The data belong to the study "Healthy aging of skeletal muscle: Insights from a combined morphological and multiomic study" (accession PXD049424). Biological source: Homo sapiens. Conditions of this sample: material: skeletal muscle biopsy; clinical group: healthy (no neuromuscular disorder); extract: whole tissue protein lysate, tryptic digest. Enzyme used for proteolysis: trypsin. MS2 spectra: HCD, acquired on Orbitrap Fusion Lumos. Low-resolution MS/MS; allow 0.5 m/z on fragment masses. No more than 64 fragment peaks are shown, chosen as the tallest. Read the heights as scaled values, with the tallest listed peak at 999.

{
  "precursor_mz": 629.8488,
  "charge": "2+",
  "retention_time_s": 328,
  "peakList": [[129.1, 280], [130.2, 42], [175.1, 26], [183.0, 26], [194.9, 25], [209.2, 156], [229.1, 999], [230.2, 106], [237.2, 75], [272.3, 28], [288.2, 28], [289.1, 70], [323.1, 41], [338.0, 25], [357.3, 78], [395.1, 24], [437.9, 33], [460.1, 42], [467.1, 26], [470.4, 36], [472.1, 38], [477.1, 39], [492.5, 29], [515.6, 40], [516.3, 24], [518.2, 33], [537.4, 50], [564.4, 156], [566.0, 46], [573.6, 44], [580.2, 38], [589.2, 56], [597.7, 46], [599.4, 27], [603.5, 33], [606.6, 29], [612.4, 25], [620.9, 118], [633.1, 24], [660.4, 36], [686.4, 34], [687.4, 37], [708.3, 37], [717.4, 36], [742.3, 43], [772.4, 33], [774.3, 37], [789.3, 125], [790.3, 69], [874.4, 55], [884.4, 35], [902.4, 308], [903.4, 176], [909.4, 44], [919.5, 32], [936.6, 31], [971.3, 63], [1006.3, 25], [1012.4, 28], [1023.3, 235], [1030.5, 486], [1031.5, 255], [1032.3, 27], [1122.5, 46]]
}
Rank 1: KGHHEAEIKPL
Confidence in the match: 50%
Close rivals: KGHHEAELKPL (prob. 50%)
Peak assignments for the leading candidate: {"229.1": "y2 +PL", "357.3": "y3 +K", "470.4": "y4 +I", "599.4": "y5 +E", "936.6": "y8 +HEA", "537.4": "y9++ +H", "323.1": "b3 +KGH", "589.2": "b5 +HE", "660.4": "b6 +A", "789.3": "b7 +E", "902.4": "b8 +I", "1030.5": "b9 +K", "564.4": "b10++ +P", "919.5": "y8-NH3", "884.4": "b8-H2O", "620.9": "prec-H2O++", "790.3": "b7 M+1", "903.4": "b8 M+1", "1031.5": "b9 M+1"}